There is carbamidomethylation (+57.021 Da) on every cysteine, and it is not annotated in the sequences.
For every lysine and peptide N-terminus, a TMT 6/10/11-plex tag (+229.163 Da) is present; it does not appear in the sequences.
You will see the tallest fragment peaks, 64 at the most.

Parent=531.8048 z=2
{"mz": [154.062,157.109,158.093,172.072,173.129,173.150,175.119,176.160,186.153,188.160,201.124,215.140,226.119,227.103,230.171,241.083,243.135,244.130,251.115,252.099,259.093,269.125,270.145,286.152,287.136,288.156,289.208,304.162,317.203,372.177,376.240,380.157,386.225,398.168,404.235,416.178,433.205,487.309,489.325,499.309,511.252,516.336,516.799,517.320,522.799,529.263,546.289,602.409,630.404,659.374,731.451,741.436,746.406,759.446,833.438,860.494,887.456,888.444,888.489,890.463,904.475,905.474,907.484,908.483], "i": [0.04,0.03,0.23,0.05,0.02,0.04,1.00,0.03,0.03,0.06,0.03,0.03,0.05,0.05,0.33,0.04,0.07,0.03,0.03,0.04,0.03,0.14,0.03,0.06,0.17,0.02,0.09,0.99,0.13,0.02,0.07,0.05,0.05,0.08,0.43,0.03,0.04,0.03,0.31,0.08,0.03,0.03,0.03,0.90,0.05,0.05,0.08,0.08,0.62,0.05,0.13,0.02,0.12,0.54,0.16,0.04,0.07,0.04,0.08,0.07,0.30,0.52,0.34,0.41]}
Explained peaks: 157.109 -> y1-H2O, 158.093 -> y1-NH3, 173.129 -> internal-SI-CO, 175.119 -> y1, 201.124 -> internal-SI, 215.140 -> internal-LE-CO, 230.171 -> tag ion, 241.083 -> internal-EE-H2O, 243.135 -> internal-LE, 259.093 -> internal-EE, 286.152 -> y2-H2O, 287.136 -> y2-NH3, 289.208 -> a1, 304.162 -> y2, 317.203 -> b1, 372.177 -> internal-LEE, 376.240 -> a2, 386.225 -> b2-H2O, 404.235 -> b2, 416.178 -> y3-NH3, 433.205 -> y3, 489.325 -> a3, 499.309 -> b3-H2O, 517.320 -> b3, 522.799 -> precursor-H2O(2+), 529.263 -> y4-NH3, 546.289 -> y4, 602.409 -> a4, 630.404 -> b4, 659.374 -> y5, 731.451 -> a5, 741.436 -> b5-H2O, 746.406 -> y6, 759.446 -> b5, 860.494 -> a6, 888.489 -> b6
Potential peptides: {"SSILEER": "99%"}
Modifications: only the fixed ones | Elemental formula: C42[13C]4H80N11[15N]O16 | Calculated monoisotopic mass: 1061.5920 Da | Precursor error: +2.9 ppm | Backbone bonds with an ion: 6 of 6 | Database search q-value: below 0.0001 | Observed mass: 1061.595 Da

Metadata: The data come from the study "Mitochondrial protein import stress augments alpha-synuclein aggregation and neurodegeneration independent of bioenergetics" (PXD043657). The sample is from Mus musculus. Sample details: material: spinal cord, Triton X-100 insoluble fraction; extract: 0.5% Triton X-100 insoluble fraction. Protein cleavage by trypsin. MS used: Orbitrap Fusion Lumos.